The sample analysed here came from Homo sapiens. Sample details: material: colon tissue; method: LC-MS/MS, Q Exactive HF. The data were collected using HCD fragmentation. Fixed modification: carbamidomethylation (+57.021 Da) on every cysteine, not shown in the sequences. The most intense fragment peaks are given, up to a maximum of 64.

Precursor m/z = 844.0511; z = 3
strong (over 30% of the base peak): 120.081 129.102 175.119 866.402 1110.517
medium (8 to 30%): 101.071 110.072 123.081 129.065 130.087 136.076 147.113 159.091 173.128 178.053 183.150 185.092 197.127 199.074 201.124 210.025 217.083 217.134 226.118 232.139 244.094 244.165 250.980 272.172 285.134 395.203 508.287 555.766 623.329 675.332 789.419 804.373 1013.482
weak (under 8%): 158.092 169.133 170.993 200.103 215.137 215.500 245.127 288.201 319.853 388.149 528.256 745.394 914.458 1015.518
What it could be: {"FHATAFELDTDGNPFDQDIYGR picked at isotope +1": 0.90}
Modifications: none
Elemental formula: C113H157N29O38
Theoretical neutral mass: 2528.1244 Da
Share of listed intensity explained: 55%
Organism: Homo sapiens
Precursor neutral mass: 2529.131 Da (M+1 peak)
Marked peaks: [(175.119, "y1"), (232.139, "y2"), (395.203, "y3"), (508.287, "y4"), (866.402, "y7"), (1013.482, "y8"), (1110.517, "y9"), (555.766, "y9++"), (285.134, "b2"), (528.256, "b5"), (675.332, "b6"), (804.373, "b7"), (158.092, "y1-NH3"), (217.083, "int(DT)"), (217.134, "int(PF-CO)"), (244.094, "int(DQ)"), (245.127, "int(PF)"), (388.149, "int(TDGN)"), (101.071, "Imm-Q"), (110.072, "Imm-H"), (120.081, "Imm-F"), (136.076, "Imm-Y")]